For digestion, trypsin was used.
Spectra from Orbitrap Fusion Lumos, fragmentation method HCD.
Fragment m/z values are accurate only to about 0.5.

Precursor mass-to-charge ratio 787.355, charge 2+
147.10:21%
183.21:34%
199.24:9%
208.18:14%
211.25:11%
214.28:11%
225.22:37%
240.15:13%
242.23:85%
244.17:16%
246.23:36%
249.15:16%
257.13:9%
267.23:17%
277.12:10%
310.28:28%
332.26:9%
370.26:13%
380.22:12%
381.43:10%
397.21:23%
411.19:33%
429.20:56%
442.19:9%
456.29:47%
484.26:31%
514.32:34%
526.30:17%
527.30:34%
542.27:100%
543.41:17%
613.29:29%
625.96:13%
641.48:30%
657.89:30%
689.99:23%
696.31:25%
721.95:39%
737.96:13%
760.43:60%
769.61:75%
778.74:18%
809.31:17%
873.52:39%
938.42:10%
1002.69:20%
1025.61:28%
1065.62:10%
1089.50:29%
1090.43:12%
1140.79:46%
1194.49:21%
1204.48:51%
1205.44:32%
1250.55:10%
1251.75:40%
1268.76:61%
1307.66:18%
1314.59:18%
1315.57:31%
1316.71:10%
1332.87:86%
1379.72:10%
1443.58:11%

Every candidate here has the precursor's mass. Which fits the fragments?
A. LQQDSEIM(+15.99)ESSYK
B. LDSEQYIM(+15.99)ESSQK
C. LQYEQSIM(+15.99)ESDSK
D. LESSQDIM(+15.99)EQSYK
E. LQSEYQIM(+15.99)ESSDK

LQQDSEIM(+15.99)ESSYK, listed as A. The number of matched b and y ions is 14 for A, 1 for B, 4 for C, 3 for D and 3 for E.

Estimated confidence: confident, 99%
Labelled peaks:
y(1) 147.10
a(2) 214.28
b(2)-NH3 225.22
b(2) 242.23
y(2) 310.28
b(3) 370.26
y(3)-NH3 380.22
y(3) 397.21
y(4) 484.26
y(5) 613.29
y(6) 760.43
precursor-H2O++ 778.74
y(7) 873.52
y(9) 1089.50
y(9) isotope 1090.43
y(10) 1204.48
y(10) isotope 1205.44
y(11)-H2O 1314.59
y(12)-NH3 1443.58